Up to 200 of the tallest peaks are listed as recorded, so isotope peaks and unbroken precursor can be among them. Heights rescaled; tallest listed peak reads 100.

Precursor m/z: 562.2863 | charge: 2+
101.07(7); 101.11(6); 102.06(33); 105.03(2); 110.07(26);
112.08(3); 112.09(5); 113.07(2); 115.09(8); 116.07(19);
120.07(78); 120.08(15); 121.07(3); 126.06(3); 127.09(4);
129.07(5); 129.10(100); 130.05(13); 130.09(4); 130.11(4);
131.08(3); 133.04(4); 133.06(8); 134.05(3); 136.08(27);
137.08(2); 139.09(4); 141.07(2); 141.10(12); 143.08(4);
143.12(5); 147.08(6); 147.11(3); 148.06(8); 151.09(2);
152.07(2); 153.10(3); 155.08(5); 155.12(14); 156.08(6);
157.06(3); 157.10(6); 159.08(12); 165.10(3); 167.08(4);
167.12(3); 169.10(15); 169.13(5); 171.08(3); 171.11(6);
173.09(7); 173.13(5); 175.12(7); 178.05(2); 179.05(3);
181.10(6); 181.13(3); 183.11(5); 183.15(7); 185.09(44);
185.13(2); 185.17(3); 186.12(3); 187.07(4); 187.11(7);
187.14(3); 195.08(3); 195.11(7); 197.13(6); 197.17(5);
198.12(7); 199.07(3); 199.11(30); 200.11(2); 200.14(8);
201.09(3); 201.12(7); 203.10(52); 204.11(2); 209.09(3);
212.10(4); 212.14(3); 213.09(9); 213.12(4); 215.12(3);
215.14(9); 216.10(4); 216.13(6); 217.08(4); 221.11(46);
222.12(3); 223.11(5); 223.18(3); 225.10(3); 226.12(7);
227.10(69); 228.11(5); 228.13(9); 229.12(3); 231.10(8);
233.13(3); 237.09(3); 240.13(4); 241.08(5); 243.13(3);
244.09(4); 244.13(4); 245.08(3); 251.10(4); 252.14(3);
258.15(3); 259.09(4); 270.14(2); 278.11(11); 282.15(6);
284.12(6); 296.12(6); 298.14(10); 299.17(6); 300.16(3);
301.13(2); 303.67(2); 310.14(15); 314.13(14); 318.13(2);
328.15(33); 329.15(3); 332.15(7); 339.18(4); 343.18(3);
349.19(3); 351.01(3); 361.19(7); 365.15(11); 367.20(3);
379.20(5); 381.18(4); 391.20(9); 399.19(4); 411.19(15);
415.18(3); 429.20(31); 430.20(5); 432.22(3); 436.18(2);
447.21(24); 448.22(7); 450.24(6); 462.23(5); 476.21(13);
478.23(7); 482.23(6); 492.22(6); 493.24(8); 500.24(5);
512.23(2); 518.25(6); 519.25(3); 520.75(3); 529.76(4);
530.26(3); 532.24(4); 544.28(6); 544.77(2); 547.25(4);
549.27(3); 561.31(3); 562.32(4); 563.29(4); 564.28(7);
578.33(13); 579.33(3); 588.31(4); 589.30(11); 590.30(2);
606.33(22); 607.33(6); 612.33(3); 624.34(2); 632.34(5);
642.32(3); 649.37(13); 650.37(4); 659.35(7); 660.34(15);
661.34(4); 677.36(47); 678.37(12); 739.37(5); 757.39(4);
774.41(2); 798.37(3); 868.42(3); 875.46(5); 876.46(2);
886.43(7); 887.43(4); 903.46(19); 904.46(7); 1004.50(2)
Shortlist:
- KSYNIAPETT	99%
Elemental formula: C49H78N12O18
Theoretical neutral mass: 1122.5557 Da
Backbone bonds with an ion: 7 of 9
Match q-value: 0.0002
Measured neutral mass: 1122.558 Da
Residues the ladder does not order: K1-S2, P7-E8
Assignments: 101.11 -> a(1)+ | 102.06 -> y(1)-H2O+ | 120.07 -> y(1)+ | 121.07 -> y(1)+ isotope | 136.08 -> immonium Y | 137.08 -> immonium Y isotope | 198.12 -> b(2)-H2O+ | 199.11 -> b(2)-NH3+ | 200.11 -> b(2)-NH3+ isotope | 203.10 -> y(2)-H2O+ | 204.11 -> y(2)-H2O+ isotope | 216.13 -> b(2)+ | 221.11 -> y(2)+ | 222.12 -> y(2)+ isotope | 298.14 -> APE internal | 299.17 -> NIA internal | 303.67 -> b(5)++ | 310.14 -> PET-H2O internal | 328.15 -> PET internal | 329.15 -> PET internal isotope | 332.15 -> y(3)-H2O+ | 339.18 -> b(6)++ | 361.19 -> b(3)-H2O+ | 365.15 -> SYN internal | 379.20 -> b(3)+ | 391.20 -> YNI internal | 399.19 -> APET internal | 429.20 -> y(4)-H2O+ | 430.20 -> y(4)-H2O+ isotope | 447.21 -> y(4)+ | 448.22 -> y(4)+ isotope | 462.23 -> YNIA internal | 476.21 -> b(4)-NH3+ | 478.23 -> SYNI internal | 493.24 -> b(4)+ | 500.24 -> y(5)-H2O+ | 518.25 -> y(5)+ | 519.25 -> y(5)+ isotope | 578.33 -> a(5)+ | 579.33 -> a(5)+ isotope | 588.31 -> b(5)-H2O+ | 589.30 -> b(5)-NH3+ | 590.30 -> b(5)-NH3+ isotope | 606.33 -> b(5)+ | 607.33 -> b(5)+ isotope | 649.37 -> a(6)+ | 650.37 -> a(6)+ isotope | 659.35 -> b(6)-H2O+ | 660.34 -> b(6)-NH3+ | 661.34 -> b(6)-NH3+ isotope | 677.36 -> b(6)+ | 678.37 -> b(6)+ isotope | 757.39 -> b(7)-NH3+ | 875.46 -> a(8)+ | 876.46 -> a(8)+ isotope | 886.43 -> b(8)-NH3+ | 887.43 -> b(8)-NH3+ isotope | 903.46 -> b(8)+ | 904.46 -> b(8)+ isotope

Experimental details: This sample is of Macrostomum lignano origin. The protein sample was treated with Lys-N for digestion. Setup: Q Exactive, HCD.